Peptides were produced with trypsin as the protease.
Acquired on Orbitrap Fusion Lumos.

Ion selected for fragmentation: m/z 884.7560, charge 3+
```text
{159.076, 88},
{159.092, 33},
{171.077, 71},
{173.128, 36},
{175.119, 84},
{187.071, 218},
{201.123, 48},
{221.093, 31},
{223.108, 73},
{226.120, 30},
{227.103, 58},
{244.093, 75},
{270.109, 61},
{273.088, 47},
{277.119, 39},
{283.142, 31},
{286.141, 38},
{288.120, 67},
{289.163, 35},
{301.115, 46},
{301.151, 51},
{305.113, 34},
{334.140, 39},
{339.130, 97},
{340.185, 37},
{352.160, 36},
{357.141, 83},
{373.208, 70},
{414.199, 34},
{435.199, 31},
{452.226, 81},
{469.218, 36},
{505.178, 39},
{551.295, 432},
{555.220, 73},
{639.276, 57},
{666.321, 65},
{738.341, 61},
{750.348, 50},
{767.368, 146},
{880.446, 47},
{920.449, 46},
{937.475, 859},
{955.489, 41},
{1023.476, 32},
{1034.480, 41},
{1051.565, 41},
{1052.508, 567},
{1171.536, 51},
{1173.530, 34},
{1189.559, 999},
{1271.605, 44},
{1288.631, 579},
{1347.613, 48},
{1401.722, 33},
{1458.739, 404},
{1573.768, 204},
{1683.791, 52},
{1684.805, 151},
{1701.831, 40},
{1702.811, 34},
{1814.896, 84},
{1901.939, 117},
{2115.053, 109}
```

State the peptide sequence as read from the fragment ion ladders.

The precursor appears at m/z 884.7560 with charge 3+; its neutral mass is 2651.246 Da.

In the y series, reading runs from the C-terminus and begins at water plus a proton (19.018):
y1 175.119: +156.101 = R
y2 289.163: +114.044 = N
y3 452.226: +163.063 = Y
y4 551.295: +99.069 = V
y5 666.321: +115.026 = D
y6 767.368: +101.047 = T
y7 880.446: +113.078 = L/I
y8 937.475: +57.029 = G
y9 1052.508: +115.033 = D
y10 1189.559: +137.051 = H
y11 1288.631: +99.072 = V
y12 1401.722: +113.091 = L/I
y13 1458.739: +57.017 = G
y14 1573.768: +115.029 = D
y15 1701.831: +128.063 = Q
y16 1814.896: +113.065 = L/I
y17 1901.939: +87.043 = S
y 2115.053: +213.114 = a gap that may be G + R, or N + V (this step gives no order)
From the last y ion up to MH+: 537.20 = a gap that this step does not resolve

The b ladder begins at 1.007 (a proton) and is read from the N-terminus:
b 187.071: +186.064 = a gap that may be W, or A + D, or E + G (this step gives no order)
b 288.120: +101.049 = T

Joining the ladders at b 288.120 and y 2115.053: 250.09 = a gap that may be S + Y (this step gives no order)

These singly charged ions give only part of the sequence: [186.064 Da]T[250.09 Da][213.114 Da]SLQDGLVHDGLTDVYNR. I and L are not distinguished.

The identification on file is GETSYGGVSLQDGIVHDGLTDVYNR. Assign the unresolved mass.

186.064 = GE (calculated 186.064)
250.09 = SY (calculated 250.095)
213.114 = GGV (calculated 213.111)
Calculated mass 2651.246 Da; observed 2651.246 Da.

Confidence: firm, 99%
Fragment ions: 159.076 -> a2; 173.128 -> internal SL-CO; 175.119 -> y1; 187.071 -> b2; 201.123 -> internal SL; 221.093 -> internal YG; 244.093 -> internal QD; 270.109 -> b3-H2O; 286.141 -> internal DGI; 288.120 -> b3; 289.163 -> y2; 301.115 -> internal QDG; 301.151 -> internal GGVS; 352.160 -> internal VHD; 357.141 -> b4-H2O; 414.199 -> internal LQDG; 435.199 -> y3-NH3; 452.226 -> y3; 551.295 -> y4; 666.321 -> y5; 750.348 -> y6-NH3; 767.368 -> y6; 880.446 -> y7; 920.449 -> y8-NH3; 937.475 -> y8; 1034.480 -> y9-H2O; 1052.508 -> y9; 1171.536 -> y10-H2O; 1189.559 -> y10; 1271.605 -> y11-NH3; 1288.631 -> y11; 1347.613 -> b14-NH3; 1401.722 -> y12; 1458.739 -> y13; 1573.768 -> y14; 1683.791 -> y15-H2O; 1684.805 -> y15-NH3; 1701.831 -> y15; 1814.896 -> y16; 1901.939 -> y17; 2115.053 -> y20